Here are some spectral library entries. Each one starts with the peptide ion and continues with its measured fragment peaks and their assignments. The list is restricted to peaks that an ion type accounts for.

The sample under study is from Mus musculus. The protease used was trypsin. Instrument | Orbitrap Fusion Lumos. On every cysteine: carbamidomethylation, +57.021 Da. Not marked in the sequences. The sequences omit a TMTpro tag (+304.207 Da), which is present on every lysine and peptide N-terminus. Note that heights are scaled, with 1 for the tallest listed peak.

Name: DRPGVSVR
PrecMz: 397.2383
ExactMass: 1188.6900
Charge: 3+
| Mass | RA | assignment |
| --- | --- | --- |
| 112.087 | 0.25 | imm. R-NH3 |
| 155.082 | 0.11 | int PG |
| 158.093 | 0.20 | y1-NH3 |
| 159.114 | 0.10 | int VS-CO |
| 175.120 | 0.79 | y1 |
| 187.109 | 0.12 | int VS |
| 254.152 | 0.07 | int PGV |
| 257.162 | 0.09 | y2-NH3 |
| 274.188 | 0.06 | y2 |
| 288.678 | 0.13 | b2²⁺ |
| 305.215 | 0.08 | cleaved tag |
| 307.686 | 0.14 | y6²⁺ |
| 344.193 | 0.05 | y3-NH3 |
| 361.220 | 0.19 | y3 |
| 377.221 | 0.06 | y7-NH3²⁺ |
| 385.737 | 0.28 | y7²⁺ |
| 420.242 | 0.17 | b1 |
| 458.768 | 0.15 | b6²⁺ |
| 460.291 | 0.11 | y4 |
| 500.277 | 0.05 | y5-NH3 |
| 559.318 | 0.15 | b2-NH3 |
| 597.343 | 0.10 | y6-NH3 |
| 614.364 | 1.00 | y6 |
| 713.395 | 0.08 | b4-NH3 |
| 753.447 | 0.13 | y7-NH3 |
Chance of being right: 99%

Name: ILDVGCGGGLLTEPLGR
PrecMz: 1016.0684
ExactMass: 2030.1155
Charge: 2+
| Mass | RA | assignment |
| --- | --- | --- |
| 175.120 | 0.25 | y1 |
| 232.142 | 0.11 | y2 |
| 305.215 | 0.42 | cleaved tag |
| 390.303 | 0.51 | a1 |
| 418.299 | 0.87 | b1 |
| 425.251 | 0.18 | y4-NH3 |
| 442.280 | 0.95 | y4 |
| 531.385 | 0.14 | b2 |
| 571.325 | 0.13 | y5 |
| 646.411 | 0.77 | b3 |
| 672.369 | 0.18 | y6 |
| 745.492 | 0.13 | b4 |
| 785.448 | 0.15 | y7 |
| 802.510 | 0.10 | b5 |
| 962.532 | 0.14 | b6 |
| 1012.579 | 0.10 | y10 |
| 1069.602 | 0.23 | y11 |
| 1133.594 | 0.13 | b9 |
| 1246.673 | 0.15 | b10 |
| 1286.669 | 0.37 | y13 |
| 1385.726 | 1.00 | y14 |
| 1500.767 | 0.24 | y15 |
| 1613.848 | 0.23 | y16 |
Chance of being right: 99%

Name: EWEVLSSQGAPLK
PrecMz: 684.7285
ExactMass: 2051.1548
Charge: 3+
| Mass | RA | assignment |
| --- | --- | --- |
| 101.072 | 0.10 | imm. Q |
| 305.216 | 0.24 | cleaved tag |
| 434.263 | 0.13 | b1 |
| 451.322 | 1.00 | y1 |
| 564.411 | 0.49 | y2 |
| 620.330 | 0.12 | b2 |
| 661.463 | 0.64 | y3 |
| 749.380 | 0.80 | b3 |
| 848.452 | 0.67 | b4 |
| 961.540 | 0.21 | b5 |
Chance of being right: 99%

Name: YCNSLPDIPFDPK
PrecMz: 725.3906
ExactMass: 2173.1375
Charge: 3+
| Mass | RA | assignment |
| --- | --- | --- |
| 120.081 | 0.20 | imm. F |
| 136.077 | 0.09 | imm. Y |
| 185.092 | 0.08 | int PD-CO |
| 201.124 | 0.05 | int SL |
| 213.088 | 0.45 | int PD |
| 217.135 | 0.23 | int PF-CO |
| 245.130 | 0.08 | int PF |
| 274.691 | 0.07 | y2²⁺ |
| 280.168 | 0.05 | int SLP-H2O |
| 298.178 | 0.08 | int SLP |
| 305.217 | 0.17 | cleaved tag |
| 326.174 | 0.09 | int LPD |
| 360.157 | 0.17 | int PFD |
| 440.286 | 0.04 | a1 |
| 451.321 | 0.34 | y1 |
| 468.280 | 0.20 | b1 |
| 548.375 | 1.00 | y2 |
| 628.311 | 0.14 | b2 |
| 663.403 | 0.15 | y3 |
| 664.392 | 0.05 | y9-H2O²⁺ |
| 714.359 | 0.04 | a3 |
| 742.353 | 0.17 | b3 |
| 801.395 | 0.12 | a4 |
| 810.472 | 0.06 | y4 |
| 829.388 | 0.37 | b4 |
| 907.529 | 0.13 | y5 |
| 914.476 | 0.14 | a5 |
| 924.462 | 0.06 | b5-H2O |
| 942.471 | 0.24 | b5 |
Chance of being right: 99%